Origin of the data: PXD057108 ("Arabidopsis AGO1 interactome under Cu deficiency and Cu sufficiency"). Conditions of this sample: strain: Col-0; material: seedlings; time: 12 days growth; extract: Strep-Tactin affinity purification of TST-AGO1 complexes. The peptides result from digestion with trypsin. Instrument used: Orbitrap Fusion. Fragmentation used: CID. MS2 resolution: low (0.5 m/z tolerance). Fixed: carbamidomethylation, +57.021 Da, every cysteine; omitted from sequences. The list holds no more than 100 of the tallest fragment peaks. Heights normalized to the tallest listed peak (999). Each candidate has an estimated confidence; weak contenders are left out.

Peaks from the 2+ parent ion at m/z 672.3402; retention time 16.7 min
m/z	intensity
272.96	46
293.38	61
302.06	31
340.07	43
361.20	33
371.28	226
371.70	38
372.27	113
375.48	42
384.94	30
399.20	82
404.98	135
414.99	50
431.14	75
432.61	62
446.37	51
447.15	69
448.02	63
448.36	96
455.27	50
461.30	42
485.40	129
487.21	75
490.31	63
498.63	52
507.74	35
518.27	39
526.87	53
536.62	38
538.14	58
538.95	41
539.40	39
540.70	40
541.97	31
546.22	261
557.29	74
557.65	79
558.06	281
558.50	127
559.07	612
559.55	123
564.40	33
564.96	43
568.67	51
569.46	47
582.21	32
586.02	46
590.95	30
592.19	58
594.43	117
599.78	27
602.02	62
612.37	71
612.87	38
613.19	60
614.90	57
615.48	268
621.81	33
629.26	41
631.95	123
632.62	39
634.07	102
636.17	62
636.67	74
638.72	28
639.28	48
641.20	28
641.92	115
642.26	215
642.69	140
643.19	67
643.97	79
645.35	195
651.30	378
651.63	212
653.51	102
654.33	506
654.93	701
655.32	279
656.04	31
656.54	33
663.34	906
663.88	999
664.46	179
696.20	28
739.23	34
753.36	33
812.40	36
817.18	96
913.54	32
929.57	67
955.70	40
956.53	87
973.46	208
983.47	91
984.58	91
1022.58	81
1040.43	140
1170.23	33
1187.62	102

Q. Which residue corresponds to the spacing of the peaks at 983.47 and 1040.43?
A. The distance between the peaks is 56.96, which fits the residue mass of glycine (G), 57.02.

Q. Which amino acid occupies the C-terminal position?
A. Arginine, R.

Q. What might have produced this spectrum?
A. RVDRPETEGER (98%)

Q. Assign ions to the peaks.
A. 361.20 y3+, 490.31 y4+, 817.18 y7+, 973.46 y8+, 1187.62 y10+, 594.43 y10++, 371.28 b3+, 753.36 b6+, 983.47 b8+, 1040.43 b9+, 956.53 y8-NH3+, 1022.58 b9-H2O+, 663.34 parent-H2O++

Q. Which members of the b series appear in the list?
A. b3, b6, b8 and b9.

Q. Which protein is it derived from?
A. Eukaryotic translation initiation factor 4B2 (EIF4B2, Q9SAD7), residues 394 to 404; number of other genes with the same peptide: 1.